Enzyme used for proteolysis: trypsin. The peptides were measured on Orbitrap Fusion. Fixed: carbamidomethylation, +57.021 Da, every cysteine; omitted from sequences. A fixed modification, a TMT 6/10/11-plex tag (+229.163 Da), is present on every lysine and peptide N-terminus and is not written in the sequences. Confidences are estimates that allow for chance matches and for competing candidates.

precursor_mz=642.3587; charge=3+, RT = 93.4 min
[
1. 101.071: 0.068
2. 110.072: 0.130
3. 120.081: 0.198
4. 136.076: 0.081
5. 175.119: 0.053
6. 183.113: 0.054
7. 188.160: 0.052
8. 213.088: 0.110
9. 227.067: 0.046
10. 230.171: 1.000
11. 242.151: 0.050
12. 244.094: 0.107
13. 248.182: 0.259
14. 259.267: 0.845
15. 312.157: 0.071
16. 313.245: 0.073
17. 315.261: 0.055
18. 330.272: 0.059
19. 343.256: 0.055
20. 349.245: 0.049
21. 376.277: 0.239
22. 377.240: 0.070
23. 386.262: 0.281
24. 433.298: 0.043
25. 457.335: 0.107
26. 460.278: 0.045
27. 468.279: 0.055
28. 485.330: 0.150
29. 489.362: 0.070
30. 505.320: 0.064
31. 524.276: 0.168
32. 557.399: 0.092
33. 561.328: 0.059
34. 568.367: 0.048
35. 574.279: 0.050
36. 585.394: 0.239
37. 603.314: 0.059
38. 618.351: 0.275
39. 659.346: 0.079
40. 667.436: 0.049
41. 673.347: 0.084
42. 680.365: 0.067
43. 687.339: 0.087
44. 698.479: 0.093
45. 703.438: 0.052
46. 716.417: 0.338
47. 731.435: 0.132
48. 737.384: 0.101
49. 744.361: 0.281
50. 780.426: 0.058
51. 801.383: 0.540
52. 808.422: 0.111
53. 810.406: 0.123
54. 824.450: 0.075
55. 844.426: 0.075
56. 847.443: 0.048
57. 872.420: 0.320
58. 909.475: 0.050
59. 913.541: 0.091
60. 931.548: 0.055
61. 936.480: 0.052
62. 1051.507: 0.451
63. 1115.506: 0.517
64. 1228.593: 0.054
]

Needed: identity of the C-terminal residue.
K (lysine).

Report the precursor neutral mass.
The neutral mass is 1924.054 Da, from (m/z − 1.00728) × 3.

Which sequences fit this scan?
IAM[Oxidation]GLLSFMPNEK (99%)

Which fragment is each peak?
120.081  immonium F
230.171  cleaved tag
315.261  a1
343.256  b1
376.277  y1
505.320  y2
561.328  b3
618.351  b4
667.436  b5-CH4SO
703.438  a5
716.417  y4
731.435  b5
913.541  b7-H2O
931.548  b7

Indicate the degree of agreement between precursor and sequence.
Theoretical m/z = 642.3595, thus error = -1.3 ppm.

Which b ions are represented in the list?
b1, b3, b4, b5 and b7.

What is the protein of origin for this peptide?
Protein RibT (ribT, P17622), residues 12 to 24.